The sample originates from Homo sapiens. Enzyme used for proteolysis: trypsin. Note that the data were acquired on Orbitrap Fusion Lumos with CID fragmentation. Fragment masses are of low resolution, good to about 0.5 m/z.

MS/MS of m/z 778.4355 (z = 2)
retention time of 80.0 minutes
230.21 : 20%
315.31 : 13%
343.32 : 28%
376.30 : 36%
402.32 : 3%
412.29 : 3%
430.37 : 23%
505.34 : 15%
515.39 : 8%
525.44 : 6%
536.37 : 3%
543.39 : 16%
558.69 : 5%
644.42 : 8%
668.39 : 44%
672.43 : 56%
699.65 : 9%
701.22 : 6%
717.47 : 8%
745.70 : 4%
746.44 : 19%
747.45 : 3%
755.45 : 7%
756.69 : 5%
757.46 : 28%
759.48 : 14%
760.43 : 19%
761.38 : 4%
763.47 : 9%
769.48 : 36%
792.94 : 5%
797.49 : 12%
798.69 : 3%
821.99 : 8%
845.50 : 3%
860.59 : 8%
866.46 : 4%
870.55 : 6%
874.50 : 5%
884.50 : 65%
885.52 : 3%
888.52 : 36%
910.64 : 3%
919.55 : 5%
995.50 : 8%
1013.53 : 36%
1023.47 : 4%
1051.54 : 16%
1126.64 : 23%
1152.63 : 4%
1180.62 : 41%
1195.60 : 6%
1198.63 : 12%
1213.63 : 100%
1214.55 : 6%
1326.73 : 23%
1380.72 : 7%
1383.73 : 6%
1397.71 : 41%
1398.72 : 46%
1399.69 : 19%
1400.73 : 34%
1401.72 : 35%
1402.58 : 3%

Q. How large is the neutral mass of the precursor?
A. The neutral mass is 1554.856 Da, from (m/z − 1.00728) × 2.

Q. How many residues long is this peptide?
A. 9 residues.

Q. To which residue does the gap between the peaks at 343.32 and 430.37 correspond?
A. The peaks are 87.05 apart, matching serine (S) with residue mass 87.03.

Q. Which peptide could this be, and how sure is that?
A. (tmt)-ISLESEYEK(tmt) (confidence 0.99)

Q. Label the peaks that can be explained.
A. 376.30 = y1+; 505.34 = y2+; 668.39 = y3+; 797.49 = y4+; 884.50 = y5+; 1013.53 = y6+; 1126.64 = y7+; 1213.63 = y8+; 343.32 = b1+; 430.37 = b2+; 543.39 = b3+; 672.43 = b4+; 759.48 = b5+; 888.52 = b6+; 1051.54 = b7+; 1180.62 = b8+; 866.46 = y5-H2O+; 995.50 = y6-H2O+; 1195.60 = y8-H2O+; 412.29 = b2-H2O+; 525.44 = b3-H2O+; 870.55 = b6-H2O+; 315.31 = a1+; 402.32 = a2+; 515.39 = a3+; 644.42 = a4+; 860.59 = a6+; 1152.63 = a8+; 769.48 = precursor-H2O++; 798.69 = y4+ isotope; 885.52 = y5+ isotope; 1214.55 = y8+ isotope

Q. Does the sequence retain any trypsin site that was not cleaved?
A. It has none.

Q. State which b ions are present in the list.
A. b1, b2, b3, b4, b5, b6, b7 and b8.

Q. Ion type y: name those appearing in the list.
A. y1, y2, y3, y4, y5, y6, y7 and y8.